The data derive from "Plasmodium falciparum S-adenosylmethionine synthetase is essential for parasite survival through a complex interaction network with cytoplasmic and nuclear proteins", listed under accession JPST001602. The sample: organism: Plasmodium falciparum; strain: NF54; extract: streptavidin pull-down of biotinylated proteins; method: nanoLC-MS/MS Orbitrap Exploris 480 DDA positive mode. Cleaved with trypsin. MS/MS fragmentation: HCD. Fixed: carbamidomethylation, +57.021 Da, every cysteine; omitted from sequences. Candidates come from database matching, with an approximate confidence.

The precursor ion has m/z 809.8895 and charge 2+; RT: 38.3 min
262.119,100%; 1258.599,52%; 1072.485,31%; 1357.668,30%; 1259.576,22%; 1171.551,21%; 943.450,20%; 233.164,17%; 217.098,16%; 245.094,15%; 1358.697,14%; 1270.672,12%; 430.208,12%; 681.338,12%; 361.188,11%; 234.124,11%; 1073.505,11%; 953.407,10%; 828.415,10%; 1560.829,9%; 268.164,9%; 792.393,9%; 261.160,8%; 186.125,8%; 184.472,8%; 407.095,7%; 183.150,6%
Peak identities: 681.338 y(5), 828.415 y(6) +F, 943.450 y(7) +D, 1072.485 y(8) +E, 1171.551 y(9) +V, 1258.599 y(10) +S, 1357.668 y(11) +V, 262.119 b(2) +FN, 361.188 b(3) +V, 245.094 b(2)-NH3, 430.208 b(4)-H2O, 234.124 a(2)
Top candidate: FNVSVEDFYEELK
Estimated confidence: 99%
Modifications: none
Formula: C75H107N15O25
Monoisotopic mass: 1617.7563 Da
Explained intensity: 66%
Cleavages seen: 7 of 12
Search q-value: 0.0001
Precursor neutral mass: 1617.764 Da
Residues the ladder does not order: F1-N2, Y9-K13